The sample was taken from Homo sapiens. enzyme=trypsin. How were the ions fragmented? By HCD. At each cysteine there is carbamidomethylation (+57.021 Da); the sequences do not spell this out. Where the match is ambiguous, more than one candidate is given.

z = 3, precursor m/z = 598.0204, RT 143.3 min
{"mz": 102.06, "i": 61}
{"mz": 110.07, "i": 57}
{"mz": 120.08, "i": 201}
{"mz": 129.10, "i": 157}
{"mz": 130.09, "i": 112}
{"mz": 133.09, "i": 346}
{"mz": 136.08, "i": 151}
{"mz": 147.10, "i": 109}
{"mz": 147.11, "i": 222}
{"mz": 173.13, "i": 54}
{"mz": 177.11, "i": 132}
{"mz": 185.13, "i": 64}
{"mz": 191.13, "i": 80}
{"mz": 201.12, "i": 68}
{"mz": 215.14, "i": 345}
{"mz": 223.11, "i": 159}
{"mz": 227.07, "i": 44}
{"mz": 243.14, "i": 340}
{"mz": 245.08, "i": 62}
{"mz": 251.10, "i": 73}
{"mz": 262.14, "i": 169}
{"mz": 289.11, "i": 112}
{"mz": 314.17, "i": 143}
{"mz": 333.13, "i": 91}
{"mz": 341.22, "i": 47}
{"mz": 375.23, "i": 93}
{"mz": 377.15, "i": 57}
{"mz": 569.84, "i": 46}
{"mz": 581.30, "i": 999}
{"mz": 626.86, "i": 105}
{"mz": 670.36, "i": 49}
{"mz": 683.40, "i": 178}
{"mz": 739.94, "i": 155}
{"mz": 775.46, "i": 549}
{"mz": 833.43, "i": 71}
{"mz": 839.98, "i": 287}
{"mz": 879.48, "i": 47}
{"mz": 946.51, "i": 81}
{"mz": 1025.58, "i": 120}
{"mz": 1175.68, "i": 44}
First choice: IEALLNLPRNPSVIDK
Assignment confidence: 0.99
Modified residues: none | Error: +7.8 ppm | Share of listed intensity explained: 51% | Organism: Homo sapiens | Residues the ladder does not order: P8-V13
Marked peaks:
  147.11 y1
  262.14 y2
  375.23 y3
  1025.58 y9
  569.84 y10^2
  626.86 y11^2
  683.40 y12^2
  739.94 y13^2
  775.46 y14^2
  839.98 y15^2
  243.14 b2
  314.17 b3
  129.10 y1-H2O
  130.09 y1-NH3
  215.14 a2
  185.13 int(AL)
  341.22 int(LLN)
  102.06 immonium E